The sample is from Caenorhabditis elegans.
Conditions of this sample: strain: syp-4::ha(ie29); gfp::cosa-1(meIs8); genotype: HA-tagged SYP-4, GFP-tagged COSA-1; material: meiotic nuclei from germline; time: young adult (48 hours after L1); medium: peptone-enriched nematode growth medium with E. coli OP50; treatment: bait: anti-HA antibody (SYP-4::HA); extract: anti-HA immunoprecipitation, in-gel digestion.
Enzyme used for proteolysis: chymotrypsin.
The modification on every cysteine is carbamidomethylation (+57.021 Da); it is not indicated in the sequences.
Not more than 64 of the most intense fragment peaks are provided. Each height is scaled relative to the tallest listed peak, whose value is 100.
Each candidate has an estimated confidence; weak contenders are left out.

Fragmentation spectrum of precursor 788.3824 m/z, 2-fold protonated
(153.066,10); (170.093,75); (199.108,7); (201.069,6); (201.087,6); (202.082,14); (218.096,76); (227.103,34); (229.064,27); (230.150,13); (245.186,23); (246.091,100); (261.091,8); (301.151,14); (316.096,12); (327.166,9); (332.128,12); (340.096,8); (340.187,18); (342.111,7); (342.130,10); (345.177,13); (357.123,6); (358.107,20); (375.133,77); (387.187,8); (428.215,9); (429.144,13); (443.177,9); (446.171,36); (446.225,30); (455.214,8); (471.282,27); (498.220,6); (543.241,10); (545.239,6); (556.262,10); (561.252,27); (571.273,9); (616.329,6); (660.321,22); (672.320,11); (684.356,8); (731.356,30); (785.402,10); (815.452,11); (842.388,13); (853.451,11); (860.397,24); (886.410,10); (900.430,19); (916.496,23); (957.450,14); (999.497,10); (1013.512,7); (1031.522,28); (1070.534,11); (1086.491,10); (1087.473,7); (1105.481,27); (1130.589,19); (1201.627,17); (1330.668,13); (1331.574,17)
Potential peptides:
  NMEAVDTKTDPELL: 0.99
Mods: none
Elemental formula: C66H110N16O26S
Monoisotopic mass: 1574.7498 Da
Precursor error: +0.3 ppm
Bond coverage: 9 of 13
From protein: Carboxylesterase type B domain-containing protein (cest-25, Q9BL43)
Position in protein: 284-297
Order not shown by the fragments: K8-D10, P11-E12
Fragment ions: 245.186: y2; 471.282: y4; 815.452: y7; 916.496: y8; 1031.522: y9; 1130.589: y10; 1201.627: y11; 1330.668: y12; 731.356: y13 2+; 246.091: b2; 375.133: b3; 446.171: b4; 545.239: b5; 1105.481: b10; 1331.574: b12; 1013.512: y9-H2O; 229.064: b2-NH3; 357.123: b3-H2O; 358.107: b3-NH3; 429.144: b4-NH3; 1087.473: b10-H2O; 218.096: a2; 199.108: internal-PE-CO; 201.087: internal-EA; 227.103: internal-PE; 230.150: internal-TK; 261.091: internal-ME; 327.166: internal-DTK-H2O; 332.128: internal-MEA; 340.187: internal-PEL; 342.130: internal-DPE; 345.177: internal-DTK; 387.187: internal-AVDT; 443.177: internal-TDPE; 446.225: internal-DTKT; 455.214: internal-DPEL